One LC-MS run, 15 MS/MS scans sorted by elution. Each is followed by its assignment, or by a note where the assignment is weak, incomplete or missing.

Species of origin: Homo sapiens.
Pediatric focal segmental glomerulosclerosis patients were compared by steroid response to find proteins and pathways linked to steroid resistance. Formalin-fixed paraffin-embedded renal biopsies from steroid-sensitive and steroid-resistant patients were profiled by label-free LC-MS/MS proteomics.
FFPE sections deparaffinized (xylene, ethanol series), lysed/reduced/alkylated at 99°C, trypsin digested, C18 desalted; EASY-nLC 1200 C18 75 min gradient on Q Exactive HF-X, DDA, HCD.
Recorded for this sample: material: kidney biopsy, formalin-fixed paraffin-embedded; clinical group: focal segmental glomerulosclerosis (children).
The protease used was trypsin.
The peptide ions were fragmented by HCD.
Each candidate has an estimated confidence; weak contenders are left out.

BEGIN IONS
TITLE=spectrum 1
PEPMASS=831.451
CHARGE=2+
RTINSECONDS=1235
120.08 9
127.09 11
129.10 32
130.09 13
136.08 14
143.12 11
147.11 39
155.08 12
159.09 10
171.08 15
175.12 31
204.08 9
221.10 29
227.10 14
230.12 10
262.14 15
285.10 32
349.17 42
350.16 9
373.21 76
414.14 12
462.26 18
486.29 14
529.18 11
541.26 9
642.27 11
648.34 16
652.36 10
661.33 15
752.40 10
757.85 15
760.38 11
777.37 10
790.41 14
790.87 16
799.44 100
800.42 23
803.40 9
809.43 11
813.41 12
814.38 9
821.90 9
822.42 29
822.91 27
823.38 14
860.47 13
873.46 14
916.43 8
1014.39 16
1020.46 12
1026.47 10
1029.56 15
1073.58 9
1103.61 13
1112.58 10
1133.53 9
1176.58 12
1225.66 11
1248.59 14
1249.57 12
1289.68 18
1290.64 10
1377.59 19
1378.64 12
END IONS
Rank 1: SAAETVTK[Methyl]GGIM[Oxidation]LPEK (confidence 85%)
Mods: methylation on K8 and oxidation on M12
Molecular formula: C71H124N18O25S
Backbone bonds with an ion: 8 of 15
Peak annotations: 129.10 is y(1)-H2O, 130.09 is y(1)-NH3, 147.11 is y(1), 230.12 is b(3), 373.21 is y(3), 486.29 is y(4), 541.26 is b(6)-H2O, 652.36 is y(12)++, 752.40 is y(14)++, 799.44 is parent-CH4SO++, 1029.56 is b(11), 1103.61 is y(10), 1176.58 is b(12), 1289.68 is b(13)

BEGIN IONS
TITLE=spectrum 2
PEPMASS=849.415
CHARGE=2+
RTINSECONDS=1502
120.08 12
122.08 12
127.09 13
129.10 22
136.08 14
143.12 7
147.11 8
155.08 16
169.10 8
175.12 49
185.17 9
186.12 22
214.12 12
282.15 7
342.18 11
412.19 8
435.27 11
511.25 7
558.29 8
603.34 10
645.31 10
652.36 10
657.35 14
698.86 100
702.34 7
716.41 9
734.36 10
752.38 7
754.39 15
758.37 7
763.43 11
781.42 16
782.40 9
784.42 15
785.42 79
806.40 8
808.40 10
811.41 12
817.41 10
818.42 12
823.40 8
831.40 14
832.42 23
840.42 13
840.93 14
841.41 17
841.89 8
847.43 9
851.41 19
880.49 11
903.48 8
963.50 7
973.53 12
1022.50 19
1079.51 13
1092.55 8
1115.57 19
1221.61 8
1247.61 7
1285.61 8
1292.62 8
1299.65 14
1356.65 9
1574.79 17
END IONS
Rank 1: NVQAEEM[Oxidation]VE[Methyl]FSSGLK (confidence 35%)
Peak annotations: 120.08 is imm. F, 129.10 is y(1)-H2O, 147.11 is y(1), 186.12 is a(2), 214.12 is b(2), 342.18 is b(3), 781.42 is y(7), 817.41 is parent-CH4SO++, 840.42 is parent-H2O++, 880.49 is y(8), 1221.61 is y(11)-CH4SO, 1285.61 is y(11), 1356.65 is y(12)

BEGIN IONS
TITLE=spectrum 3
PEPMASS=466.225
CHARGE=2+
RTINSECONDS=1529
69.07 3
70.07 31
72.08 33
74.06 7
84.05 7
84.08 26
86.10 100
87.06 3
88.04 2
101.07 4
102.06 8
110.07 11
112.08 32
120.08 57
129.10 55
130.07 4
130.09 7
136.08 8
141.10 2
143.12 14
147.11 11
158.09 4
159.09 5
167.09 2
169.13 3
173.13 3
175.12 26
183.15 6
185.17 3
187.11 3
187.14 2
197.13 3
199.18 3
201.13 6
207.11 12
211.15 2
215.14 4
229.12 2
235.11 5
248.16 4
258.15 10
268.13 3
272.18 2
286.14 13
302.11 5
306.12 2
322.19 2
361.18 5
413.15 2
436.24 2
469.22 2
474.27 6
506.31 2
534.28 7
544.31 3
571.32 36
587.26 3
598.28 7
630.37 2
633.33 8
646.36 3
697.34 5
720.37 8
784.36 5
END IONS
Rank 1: FSVQ[Deamidated]M[Oxidation]FR (confidence 90%)
Mods: deamidation on Q4 and oxidation on M5
Molecular formula: C42H62N10O12S
Backbone bonds with an ion: 6 of 6
Peak annotations: 72.08 is imm. V, 120.08 is imm. F, 158.09 is y(1)-NH3, 175.12 is y(1), 207.11 is a(2), 235.11 is b(2), 322.19 is y(2), 469.22 is y(3), 598.28 is y(4), 633.33 is y(5)-CH4SO, 697.34 is y(5), 720.37 is y(6)-CH4SO, 784.36 is y(6)

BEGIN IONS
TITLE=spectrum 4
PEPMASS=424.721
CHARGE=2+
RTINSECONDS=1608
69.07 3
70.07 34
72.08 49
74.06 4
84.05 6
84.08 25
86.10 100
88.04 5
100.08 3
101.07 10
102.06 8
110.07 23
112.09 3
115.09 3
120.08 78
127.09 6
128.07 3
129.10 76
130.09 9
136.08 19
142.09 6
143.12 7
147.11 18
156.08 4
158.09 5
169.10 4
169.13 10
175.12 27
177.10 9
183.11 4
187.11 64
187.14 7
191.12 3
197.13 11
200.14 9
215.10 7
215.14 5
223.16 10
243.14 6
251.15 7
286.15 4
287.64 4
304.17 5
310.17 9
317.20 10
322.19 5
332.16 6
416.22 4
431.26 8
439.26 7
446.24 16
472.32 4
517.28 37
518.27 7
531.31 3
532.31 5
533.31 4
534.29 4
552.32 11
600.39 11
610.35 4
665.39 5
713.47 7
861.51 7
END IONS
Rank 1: [Formyl]-VGFAEAAR (confidence 65%)
Peak annotations: 72.08 is imm. V, 84.05 is imm. E-H2O, 100.08 is a(1), 102.06 is imm. E, 112.09 is imm. R-NH3, 120.08 is imm. F, 128.07 is b(1), 158.09 is y(1)-NH3, 175.12 is y(1), 304.17 is a(3), 317.20 is y(3), 332.16 is b(3), 446.24 is y(4), 517.28 is y(5)

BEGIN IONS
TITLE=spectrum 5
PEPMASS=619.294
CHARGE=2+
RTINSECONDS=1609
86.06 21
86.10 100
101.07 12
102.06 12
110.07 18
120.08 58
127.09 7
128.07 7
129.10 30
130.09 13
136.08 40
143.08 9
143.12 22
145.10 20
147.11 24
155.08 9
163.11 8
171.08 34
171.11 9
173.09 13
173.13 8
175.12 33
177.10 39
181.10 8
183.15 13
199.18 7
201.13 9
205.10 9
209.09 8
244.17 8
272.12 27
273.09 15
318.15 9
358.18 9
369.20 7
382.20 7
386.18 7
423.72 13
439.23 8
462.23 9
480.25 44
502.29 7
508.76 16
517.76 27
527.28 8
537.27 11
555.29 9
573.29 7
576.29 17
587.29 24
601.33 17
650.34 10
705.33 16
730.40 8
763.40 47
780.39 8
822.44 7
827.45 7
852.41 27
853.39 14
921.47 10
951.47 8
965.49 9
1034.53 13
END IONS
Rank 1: [Formyl]-M[Oxidation]PLFEHYTR (confidence 30%); alternatively [Formyl]-MP[Oxidation]LFEHYTR (confidence 25%)
Peak annotations for the first candidate: 86.10 is imm. L/I, 102.06 is imm. E, 110.07 is imm. H, 120.08 is imm. F, 136.08 is imm. Y, 175.12 is y(1), 209.09 is b(2)-CH4SO, 273.09 is b(2), 358.18 is a(3), 386.18 is b(3), 439.23 is y(3), 576.29 is y(4), 587.29 is parent-CH4SO++, 705.33 is y(5), 852.41 is y(6), 965.49 is y(7)

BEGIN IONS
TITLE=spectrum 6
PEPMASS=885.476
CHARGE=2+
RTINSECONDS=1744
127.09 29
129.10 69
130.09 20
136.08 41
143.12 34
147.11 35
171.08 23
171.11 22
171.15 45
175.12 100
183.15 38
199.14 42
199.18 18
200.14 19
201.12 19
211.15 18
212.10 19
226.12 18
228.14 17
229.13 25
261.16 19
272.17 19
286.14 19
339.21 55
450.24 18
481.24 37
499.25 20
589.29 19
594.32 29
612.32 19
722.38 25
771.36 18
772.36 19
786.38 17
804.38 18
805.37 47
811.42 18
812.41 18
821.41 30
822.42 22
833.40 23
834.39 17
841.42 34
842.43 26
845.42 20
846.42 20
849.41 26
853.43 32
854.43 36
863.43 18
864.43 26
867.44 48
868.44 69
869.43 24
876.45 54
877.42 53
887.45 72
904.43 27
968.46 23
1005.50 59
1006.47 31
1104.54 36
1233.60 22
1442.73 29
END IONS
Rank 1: VVQPIQ[Deamidated]VTVSENVDNK (confidence 75%); alternatively VVQ[Deamidated]PIQVTVSENVDNK (confidence 20%)
Peak annotations for the first candidate: 129.10 is y(1)-H2O, 130.09 is y(1)-NH3, 147.11 is y(1), 171.15 is a(2), 199.14 is b(2), 261.16 is y(2), 339.21 is QPI internal, 589.29 is y(5), 722.38 is y(13)++, 786.38 is y(14)++, 805.37 is y(7), 876.45 is parent-H2O++, 904.43 is y(8), 1005.50 is y(9), 1104.54 is y(10), 1233.60 is y(11)

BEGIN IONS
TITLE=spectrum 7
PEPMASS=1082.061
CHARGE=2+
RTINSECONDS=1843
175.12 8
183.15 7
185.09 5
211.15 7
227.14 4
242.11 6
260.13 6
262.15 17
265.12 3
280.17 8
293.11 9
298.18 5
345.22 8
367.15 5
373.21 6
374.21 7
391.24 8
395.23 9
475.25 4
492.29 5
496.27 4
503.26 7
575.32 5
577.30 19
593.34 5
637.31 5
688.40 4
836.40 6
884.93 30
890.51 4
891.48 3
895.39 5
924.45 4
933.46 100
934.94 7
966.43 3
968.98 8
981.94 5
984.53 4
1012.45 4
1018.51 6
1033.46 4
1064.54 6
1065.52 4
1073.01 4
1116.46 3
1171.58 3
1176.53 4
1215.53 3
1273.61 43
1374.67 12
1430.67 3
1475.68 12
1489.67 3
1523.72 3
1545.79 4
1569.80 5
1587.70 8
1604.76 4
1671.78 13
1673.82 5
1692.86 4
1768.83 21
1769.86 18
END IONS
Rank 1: unidentified

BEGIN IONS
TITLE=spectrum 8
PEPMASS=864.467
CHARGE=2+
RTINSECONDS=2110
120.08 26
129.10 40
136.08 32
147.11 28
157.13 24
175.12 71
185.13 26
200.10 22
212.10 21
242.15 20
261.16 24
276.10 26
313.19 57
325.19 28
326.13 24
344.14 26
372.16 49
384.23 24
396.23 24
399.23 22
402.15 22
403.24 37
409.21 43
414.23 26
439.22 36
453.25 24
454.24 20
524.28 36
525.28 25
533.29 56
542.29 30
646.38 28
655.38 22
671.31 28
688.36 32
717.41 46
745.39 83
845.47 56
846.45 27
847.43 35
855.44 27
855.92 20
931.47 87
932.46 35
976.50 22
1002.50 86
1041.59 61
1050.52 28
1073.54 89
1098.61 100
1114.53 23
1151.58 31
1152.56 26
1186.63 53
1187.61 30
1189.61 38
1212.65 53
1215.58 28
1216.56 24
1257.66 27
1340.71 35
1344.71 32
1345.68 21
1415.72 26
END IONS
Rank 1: ALQASALAAWGGK[Succinyl]AANK (confidence 90%)
Mods: succinylation on K13
Molecular formula: C76H122N22O24
Backbone bonds with an ion: 12 of 16
Peak annotations: 129.10 is y(1)-H2O, 147.11 is y(1), 157.13 is a(2), 185.13 is b(2), 261.16 is y(2), 313.19 is b(3), 384.23 is b(4), 453.25 is b(5)-H2O, 454.24 is b(5)-NH3, 524.28 is b(6)-H2O, 542.29 is b(6), 655.38 is b(7), 688.36 is y(6), 745.39 is y(7), 855.44 is parent-H2O++, 931.47 is y(8), 1002.50 is y(9), 1073.54 is y(10), 1186.63 is y(11), 1257.66 is y(12), 1344.71 is y(13), 1415.72 is y(14)

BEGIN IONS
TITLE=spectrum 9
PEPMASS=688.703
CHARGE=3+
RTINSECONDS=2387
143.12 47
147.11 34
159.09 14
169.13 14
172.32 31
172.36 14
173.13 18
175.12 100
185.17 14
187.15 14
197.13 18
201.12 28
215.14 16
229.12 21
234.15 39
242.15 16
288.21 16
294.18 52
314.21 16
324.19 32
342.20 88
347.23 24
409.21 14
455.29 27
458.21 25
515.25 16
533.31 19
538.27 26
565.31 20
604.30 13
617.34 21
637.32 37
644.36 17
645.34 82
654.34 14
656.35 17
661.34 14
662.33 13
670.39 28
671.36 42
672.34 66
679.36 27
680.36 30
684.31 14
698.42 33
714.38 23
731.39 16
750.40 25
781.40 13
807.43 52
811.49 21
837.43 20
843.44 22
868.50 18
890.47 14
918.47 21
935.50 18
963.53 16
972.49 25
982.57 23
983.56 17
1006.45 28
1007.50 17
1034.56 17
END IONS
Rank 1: LK[Methyl]LEAELGNM[Oxidation]QGLVEDFK (confidence 55%); alternatively LKLE[Methyl]AELGNM[Oxidation]QGLVEDFK (confidence 15%); alternatively LKLEAE[Methyl]LGNM[Oxidation]QGLVEDFK (confidence 15%)
Peak annotations for the first candidate: 147.11 is y(1), 294.18 is y(2), 324.19 is LVE-H2O internal, 342.20 is LVE internal, 409.21 is y(3), 565.31 is b(10)++, 637.32 is y(5), 698.42 is b(6), 714.38 is b(13)++, 750.40 is y(6), 807.43 is y(7), 811.49 is b(7), 868.50 is b(8), 918.47 is y(8)-NH3, 935.50 is y(8), 982.57 is b(9)

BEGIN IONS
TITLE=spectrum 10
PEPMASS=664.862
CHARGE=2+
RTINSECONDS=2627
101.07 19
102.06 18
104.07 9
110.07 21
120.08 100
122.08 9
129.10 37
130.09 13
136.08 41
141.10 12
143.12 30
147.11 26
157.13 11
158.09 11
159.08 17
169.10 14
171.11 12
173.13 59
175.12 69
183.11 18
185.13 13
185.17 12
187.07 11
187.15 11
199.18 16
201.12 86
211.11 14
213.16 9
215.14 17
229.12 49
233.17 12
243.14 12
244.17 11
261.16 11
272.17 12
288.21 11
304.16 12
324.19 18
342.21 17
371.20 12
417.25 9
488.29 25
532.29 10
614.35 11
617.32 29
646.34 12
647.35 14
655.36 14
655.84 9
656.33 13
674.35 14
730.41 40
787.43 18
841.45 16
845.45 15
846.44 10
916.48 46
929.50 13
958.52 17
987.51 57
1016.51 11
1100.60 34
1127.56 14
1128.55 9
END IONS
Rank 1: EVLAELE[Carbamidomethyl]ALER (confidence 50%); alternatively EVLAE[Carbamidomethyl]LEALER (confidence 25%)
Peak annotations for the first candidate: 102.06 is a(1), 158.09 is y(1)-NH3, 175.12 is y(1), 201.12 is a(2), 211.11 is b(2)-H2O, 229.12 is b(2), 304.16 is y(2), 324.19 is b(3)-H2O, 342.21 is b(3), 371.20 is LE[Carbamidomethyl]A internal, 417.25 is y(3), 488.29 is y(4), 655.36 is b(6), 655.84 is parent-H2O++, 656.33 is parent-NH3++, 674.35 is y(5), 787.43 is y(6), 916.48 is y(7), 987.51 is y(8), 1100.60 is y(9)

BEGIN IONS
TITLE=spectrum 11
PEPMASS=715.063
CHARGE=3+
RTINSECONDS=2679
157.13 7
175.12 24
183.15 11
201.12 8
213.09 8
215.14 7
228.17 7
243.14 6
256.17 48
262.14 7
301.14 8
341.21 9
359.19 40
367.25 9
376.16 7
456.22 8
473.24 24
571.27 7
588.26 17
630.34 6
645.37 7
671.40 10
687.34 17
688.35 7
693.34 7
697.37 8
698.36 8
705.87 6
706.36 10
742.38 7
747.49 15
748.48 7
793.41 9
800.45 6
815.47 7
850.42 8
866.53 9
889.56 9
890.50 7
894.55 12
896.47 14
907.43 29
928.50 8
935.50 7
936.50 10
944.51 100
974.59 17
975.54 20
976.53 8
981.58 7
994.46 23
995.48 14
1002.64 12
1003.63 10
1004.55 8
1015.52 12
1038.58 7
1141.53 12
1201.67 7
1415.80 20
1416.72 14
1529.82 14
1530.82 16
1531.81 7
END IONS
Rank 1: VK[Formyl]PIRPIGIFSGYVDNPDK (confidence 80%); alternatively [Formyl]-VKPIRPIGIFSGYVDNPDK (confidence 10%)
Peak annotations for the first candidate: 213.09 is PD internal, 228.17 is a(2), 256.17 is b(2), 262.14 is y(2), 359.19 is y(3), 367.25 is PIR internal, 456.22 is y(4)-NH3, 473.24 is y(4), 571.27 is y(10)++, 588.26 is y(5), 687.34 is y(6), 889.56 is b(8), 907.43 is y(8), 935.50 is y(17)-H2O++, 944.51 is y(17)++, 994.46 is y(9), 1002.64 is b(9), 1141.53 is y(10)

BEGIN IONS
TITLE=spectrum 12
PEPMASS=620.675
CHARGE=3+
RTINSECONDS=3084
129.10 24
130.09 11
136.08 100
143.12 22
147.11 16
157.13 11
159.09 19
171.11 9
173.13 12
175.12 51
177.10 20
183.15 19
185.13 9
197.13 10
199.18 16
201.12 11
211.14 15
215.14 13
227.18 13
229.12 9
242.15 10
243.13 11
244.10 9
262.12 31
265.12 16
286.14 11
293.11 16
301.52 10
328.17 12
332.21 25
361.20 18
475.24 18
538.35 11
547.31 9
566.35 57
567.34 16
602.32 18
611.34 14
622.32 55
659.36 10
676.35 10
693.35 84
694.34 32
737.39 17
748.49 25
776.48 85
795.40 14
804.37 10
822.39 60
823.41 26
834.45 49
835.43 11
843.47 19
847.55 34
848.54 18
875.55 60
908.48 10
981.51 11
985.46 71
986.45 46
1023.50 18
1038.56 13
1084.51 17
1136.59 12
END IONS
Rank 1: RPK[Formyl]GVPLVYEAFNWR (confidence 60%); alternatively [Formyl]-RPKGVPLVYEAFNWR (confidence 25%)
Peak annotations for the first candidate: 136.08 is imm. Y, 159.09 is imm. W, 175.12 is y(1), 183.15 is PL-CO internal, 197.13 is VP internal, 211.14 is PL internal, 265.12 is YE-CO internal, 293.11 is YE internal, 332.21 is b(6)++, 361.20 is y(2), 475.24 is y(3), 538.35 is a(5), 566.35 is b(5), 602.32 is PLVYE internal, 611.34 is b(11)-NH3++, 622.32 is y(4), 693.35 is y(5), 748.49 is a(7), 776.48 is b(7), 795.40 is y(13)-NH3++, 804.37 is y(6)-H2O, 822.39 is y(6), 834.45 is b(14)-H2O++, 847.55 is a(8), 875.55 is b(8), 985.46 is y(7), 1084.51 is y(8)

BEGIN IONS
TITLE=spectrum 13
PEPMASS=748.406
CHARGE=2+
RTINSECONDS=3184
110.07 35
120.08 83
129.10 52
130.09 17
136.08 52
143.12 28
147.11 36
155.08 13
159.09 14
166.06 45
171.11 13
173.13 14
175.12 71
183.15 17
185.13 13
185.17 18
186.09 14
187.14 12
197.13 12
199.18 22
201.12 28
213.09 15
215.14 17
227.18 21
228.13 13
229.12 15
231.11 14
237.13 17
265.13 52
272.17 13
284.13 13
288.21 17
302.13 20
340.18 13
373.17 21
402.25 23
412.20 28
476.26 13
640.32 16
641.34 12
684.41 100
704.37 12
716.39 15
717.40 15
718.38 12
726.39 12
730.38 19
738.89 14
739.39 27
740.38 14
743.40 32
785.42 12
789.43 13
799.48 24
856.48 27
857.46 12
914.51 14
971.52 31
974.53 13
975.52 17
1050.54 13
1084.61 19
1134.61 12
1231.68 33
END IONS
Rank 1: [Formyl]-HVFIDLPTLQER (confidence 85%)
Mods: formylation on the N-terminus
Molecular formula: C68H106N18O20
Backbone bonds with an ion: 7 of 11
Peak annotations: 110.07 is imm. H, 120.08 is imm. F, 166.06 is b(1), 175.12 is y(1), 237.13 is a(2), 265.13 is b(2), 412.20 is b(3), 640.32 is b(5), 726.39 is y(6)-NH3, 739.39 is parent-H2O++, 743.40 is y(6), 856.48 is y(7), 971.52 is y(8), 1084.61 is y(9), 1231.68 is y(10)

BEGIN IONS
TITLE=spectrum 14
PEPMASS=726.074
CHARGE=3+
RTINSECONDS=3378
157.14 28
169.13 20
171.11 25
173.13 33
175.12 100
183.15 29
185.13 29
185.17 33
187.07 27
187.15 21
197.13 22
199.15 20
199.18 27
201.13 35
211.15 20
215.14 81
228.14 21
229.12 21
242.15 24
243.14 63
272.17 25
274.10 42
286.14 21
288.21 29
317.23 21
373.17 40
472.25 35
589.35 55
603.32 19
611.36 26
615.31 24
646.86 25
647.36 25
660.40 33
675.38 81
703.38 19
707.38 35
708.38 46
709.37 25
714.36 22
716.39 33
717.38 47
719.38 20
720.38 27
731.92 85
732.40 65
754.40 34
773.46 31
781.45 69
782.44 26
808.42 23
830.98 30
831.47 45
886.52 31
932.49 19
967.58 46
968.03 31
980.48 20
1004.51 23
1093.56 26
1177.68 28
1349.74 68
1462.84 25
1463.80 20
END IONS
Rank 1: LESGEVVIGDGSFLITLEK[Methyl]R (confidence 85%)
Mods: methylation on K19
Molecular formula: C97H162N24O32
Backbone bonds with an ion: 10 of 19
Peak annotations: 175.12 is y(1), 215.14 is a(2), 243.14 is b(2), 274.10 is ESG internal, 286.14 is GEV internal, 317.23 is y(2), 373.17 is SGEV internal, 589.35 is y(10)++, 646.86 is y(11)++, 647.36 is y(11)++ isotope, 660.40 is y(5), 675.38 is y(12)++, 714.36 is b(7), 720.38 is parent-NH3+++, 731.92 is y(13)++, 781.45 is y(14)++, 830.98 is y(15)++, 1177.68 is y(10), 1349.74 is y(12), 1462.84 is y(13)

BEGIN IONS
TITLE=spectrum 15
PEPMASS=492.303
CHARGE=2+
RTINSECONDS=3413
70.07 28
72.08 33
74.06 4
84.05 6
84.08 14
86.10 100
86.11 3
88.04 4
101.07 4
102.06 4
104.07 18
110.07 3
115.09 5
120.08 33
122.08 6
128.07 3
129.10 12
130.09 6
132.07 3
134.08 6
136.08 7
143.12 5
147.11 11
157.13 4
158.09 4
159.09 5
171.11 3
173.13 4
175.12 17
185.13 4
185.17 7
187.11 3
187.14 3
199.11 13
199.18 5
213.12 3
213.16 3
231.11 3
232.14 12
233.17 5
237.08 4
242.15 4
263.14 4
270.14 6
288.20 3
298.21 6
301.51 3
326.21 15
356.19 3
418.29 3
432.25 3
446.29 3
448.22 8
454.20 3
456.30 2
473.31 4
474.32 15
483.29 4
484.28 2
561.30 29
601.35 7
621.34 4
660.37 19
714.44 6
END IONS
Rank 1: [Formyl]-VAALQNLVK (confidence 30%)
Peak annotations: 72.08 is imm. V, 84.05 is imm. Q-NH3, 84.08 is imm. K-NH3, 86.10 is imm. L/I, 101.07 is imm. Q, 128.07 is b(1), 129.10 is y(1)-H2O, 130.09 is y(1)-NH3, 147.11 is y(1), 171.11 is a(2), 199.11 is b(2), 242.15 is a(3), 270.14 is b(3), 356.19 is LQN internal, 473.31 is y(4), 483.29 is parent-H2O++, 714.44 is y(6)